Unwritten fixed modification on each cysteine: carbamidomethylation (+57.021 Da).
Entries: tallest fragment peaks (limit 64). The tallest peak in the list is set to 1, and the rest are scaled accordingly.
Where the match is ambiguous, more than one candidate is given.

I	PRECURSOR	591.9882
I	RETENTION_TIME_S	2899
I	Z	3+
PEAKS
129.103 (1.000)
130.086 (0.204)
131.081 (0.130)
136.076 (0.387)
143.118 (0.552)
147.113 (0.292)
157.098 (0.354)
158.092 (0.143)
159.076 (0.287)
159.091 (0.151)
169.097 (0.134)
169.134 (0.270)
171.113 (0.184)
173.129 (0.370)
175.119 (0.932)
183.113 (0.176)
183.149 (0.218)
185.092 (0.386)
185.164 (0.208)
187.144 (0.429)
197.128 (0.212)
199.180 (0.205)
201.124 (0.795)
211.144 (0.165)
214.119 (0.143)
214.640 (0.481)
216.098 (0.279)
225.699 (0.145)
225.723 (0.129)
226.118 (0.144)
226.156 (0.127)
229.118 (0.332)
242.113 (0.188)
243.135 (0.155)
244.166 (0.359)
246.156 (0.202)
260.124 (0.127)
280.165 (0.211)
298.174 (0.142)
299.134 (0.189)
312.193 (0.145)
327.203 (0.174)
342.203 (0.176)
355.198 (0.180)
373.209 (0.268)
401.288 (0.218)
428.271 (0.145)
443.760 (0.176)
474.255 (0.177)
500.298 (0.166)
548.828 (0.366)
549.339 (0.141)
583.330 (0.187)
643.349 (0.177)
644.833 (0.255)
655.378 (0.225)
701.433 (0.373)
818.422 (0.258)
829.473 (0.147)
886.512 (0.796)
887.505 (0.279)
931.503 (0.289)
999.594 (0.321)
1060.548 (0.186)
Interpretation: TGTLLDLELTKDTPEK (confidence 95%)
Chemical formula: C77H132N18O29
Monoisotopic mass: 1772.9408 Da
Precursor error: +1.1 ppm
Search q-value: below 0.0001
Source protein: Chorismate dehydratase (mqnA, A0ABY6I9T3)
Protein positions: 37-52
Species: Streptomyces peucetius
Order not fixed by the main ion series: T1-G2, D6-L7, T10-D12, T13-E15
Annotated peaks:
y1-18 129.103
y1-17 130.086
a2 131.081
y1 147.113
b2 159.076
y4-17^2+ 229.118
b3-18 242.113
b3 260.124
b4-18 355.198
b4 373.209
y4 474.255
y11^2+ 644.833
y7 818.422
y8 931.503
y9 1060.548

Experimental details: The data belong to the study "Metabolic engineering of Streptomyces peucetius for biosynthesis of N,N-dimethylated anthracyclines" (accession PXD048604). Taxon: Streptomyces peucetius subsp. caesius. Digest: trypsin. MS instrument: Q Exactive HF | fragmentation: HCD.